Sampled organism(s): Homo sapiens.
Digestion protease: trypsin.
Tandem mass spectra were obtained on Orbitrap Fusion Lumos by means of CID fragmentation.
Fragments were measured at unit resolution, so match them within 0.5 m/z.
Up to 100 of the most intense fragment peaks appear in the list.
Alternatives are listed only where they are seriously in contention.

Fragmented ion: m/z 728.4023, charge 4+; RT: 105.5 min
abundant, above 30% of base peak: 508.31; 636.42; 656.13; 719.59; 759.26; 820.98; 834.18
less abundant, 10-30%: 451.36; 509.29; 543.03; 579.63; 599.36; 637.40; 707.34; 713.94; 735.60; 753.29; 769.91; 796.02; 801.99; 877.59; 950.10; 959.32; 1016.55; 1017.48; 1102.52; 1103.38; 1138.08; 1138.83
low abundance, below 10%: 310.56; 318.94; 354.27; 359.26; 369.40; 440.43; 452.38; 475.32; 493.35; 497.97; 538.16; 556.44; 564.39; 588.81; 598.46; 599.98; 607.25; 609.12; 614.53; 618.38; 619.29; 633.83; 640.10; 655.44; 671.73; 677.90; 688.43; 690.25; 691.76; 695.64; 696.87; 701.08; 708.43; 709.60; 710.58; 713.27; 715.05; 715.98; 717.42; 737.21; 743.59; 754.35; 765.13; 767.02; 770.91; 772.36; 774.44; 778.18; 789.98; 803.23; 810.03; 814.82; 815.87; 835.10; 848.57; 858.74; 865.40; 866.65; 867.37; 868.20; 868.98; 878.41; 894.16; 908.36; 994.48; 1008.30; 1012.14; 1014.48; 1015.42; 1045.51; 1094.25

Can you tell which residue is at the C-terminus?
It is lysine (K).

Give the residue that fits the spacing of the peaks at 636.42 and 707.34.
A gap of 70.92 fits alanine (A), residue mass 71.04.

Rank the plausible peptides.
(+304.21)-IYPHGLVLLDLQSYDGDAQGK(+304.21)
Probability correct: 0.99

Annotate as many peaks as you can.
ion	m/z
y1	451.36
y2	508.31
y3	636.42
y4	707.34
y7	994.48
y8++	579.63
b7++	543.03
b8++	599.36
b9++	656.13
b10++	713.27
b11++	769.91
b12++	834.18
b13++	877.59
b14++	959.32
b15++	1016.55
b17++	1102.52
b18++	1138.08
b14-H2O++	950.10
y1 M+1	452.38
y2 M+1	509.29
y3 M+1	637.40
y4 M+1	708.43

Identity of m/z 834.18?
Peak at m/z 834.18, assigned b12++: the first 12 residues (IYPHGLVLLDLQ), charge 2+.